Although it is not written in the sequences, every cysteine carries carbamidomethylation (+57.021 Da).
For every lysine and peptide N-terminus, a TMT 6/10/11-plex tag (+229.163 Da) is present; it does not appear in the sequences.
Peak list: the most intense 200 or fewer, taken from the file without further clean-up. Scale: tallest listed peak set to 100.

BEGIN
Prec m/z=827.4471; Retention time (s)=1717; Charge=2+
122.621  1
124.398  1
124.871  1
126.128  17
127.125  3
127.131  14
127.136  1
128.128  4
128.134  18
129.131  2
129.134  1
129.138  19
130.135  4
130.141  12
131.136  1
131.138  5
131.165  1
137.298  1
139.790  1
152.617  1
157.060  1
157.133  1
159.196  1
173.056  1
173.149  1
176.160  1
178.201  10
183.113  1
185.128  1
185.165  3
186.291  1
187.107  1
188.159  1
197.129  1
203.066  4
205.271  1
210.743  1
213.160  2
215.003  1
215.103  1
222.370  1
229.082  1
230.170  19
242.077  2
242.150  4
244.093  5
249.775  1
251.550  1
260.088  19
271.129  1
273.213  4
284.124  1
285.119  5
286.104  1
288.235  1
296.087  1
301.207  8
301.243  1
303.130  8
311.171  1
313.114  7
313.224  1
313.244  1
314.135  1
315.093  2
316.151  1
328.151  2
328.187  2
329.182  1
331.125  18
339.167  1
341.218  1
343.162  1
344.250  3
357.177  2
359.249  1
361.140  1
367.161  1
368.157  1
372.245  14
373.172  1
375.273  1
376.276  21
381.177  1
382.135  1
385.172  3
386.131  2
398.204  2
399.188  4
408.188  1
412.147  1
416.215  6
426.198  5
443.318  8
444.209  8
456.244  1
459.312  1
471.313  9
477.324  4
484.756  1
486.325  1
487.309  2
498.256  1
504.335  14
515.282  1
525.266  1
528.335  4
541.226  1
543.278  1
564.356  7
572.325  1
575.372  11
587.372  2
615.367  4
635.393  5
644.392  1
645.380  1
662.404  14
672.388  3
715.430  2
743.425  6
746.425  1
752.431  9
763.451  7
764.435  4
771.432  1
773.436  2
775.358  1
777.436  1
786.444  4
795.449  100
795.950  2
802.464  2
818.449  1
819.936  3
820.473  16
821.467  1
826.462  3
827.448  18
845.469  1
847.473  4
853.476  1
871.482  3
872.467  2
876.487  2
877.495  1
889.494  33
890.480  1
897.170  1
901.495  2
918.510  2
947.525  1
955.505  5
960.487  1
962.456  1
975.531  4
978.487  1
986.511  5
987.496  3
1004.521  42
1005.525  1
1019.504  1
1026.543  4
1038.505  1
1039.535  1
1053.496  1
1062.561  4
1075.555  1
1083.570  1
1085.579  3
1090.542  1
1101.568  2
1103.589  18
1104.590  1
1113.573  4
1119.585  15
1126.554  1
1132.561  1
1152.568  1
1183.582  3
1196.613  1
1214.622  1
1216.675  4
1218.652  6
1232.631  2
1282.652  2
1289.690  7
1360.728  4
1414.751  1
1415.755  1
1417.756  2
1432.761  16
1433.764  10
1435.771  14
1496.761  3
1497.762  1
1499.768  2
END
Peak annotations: 376.28 = y1 | 477.32 = y2 | 564.36 = y3 | 635.39 = y4 | 764.44 = y5 | 1039.54 = y8 | 1126.55 = y9 | 1183.58 = y10 | 1282.65 = y11 | 301.21 = b1 | 372.25 = b2 | 471.31 = b3 | 528.34 = b4 | 615.37 = b5 | 672.39 = b6 | 743.43 = b7 | 1019.50 = b9 | 1090.54 = b10 | 359.25 = y1-17 | 459.31 = y2-18 | 746.43 = y5-18 | 847.47 = y6-64 | 918.51 = y7-64 | 975.53 = y8-64 | 1062.56 = y9-64 | 1119.59 = y10-64 | 1218.65 = y11-64 | 1289.69 = y12-64 | 826.46 = b8-64 | 955.51 = b9-64 | 1026.54 = b10-64 | 1113.57 = b11-64 | 1214.62 = b12-64 | 273.21 = a1 | 344.25 = a2 | 443.32 = a3 | 587.37 = a5 | 644.39 = a6 | 715.43 = a7 | 795.45 = precursor-64(2+) | 818.45 = precursor-18(2+) | 827.45 = precursor(2+) | 230.17 = intact tag | 126.13 = tag reporter | 127.13 = tag reporter | 127.13 = tag reporter | 127.14 = tag reporter | 128.13 = tag reporter | 128.13 = tag reporter | 129.13 = tag reporter | 129.13 = tag reporter | 129.14 = tag reporter | 130.14 = tag reporter | 130.14 = tag reporter | 131.14 = tag reporter | 131.14 = tag reporter | 795.95 = precursor-64(2+) iso1
Interpretation: AAVGSGAM[Oxidation]EASTK
Confidence in the match: 99%
Mods: oxidation on M8
Calculated mass: 1652.8809 Da
Share of listed intensity explained: 48%
Cleavages seen: 12 of 12
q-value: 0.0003
Organism: Mus musculus
Observed mass: 1652.880 Da
Order not fixed by the main ion series: none

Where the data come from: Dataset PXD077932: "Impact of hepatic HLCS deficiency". The sample was prepared from Mus musculus. The sample: run type: fraction series; material: liver; genotype: Hlcs floxed; time: 24 h fasted; tmt mix: eGFP-injected control and iCre-injected Hlcs liver knockout; fraction: 15. The digesting enzyme was trypsin. Spectra were recorded on Orbitrap Fusion Lumos using HCD fragmentation.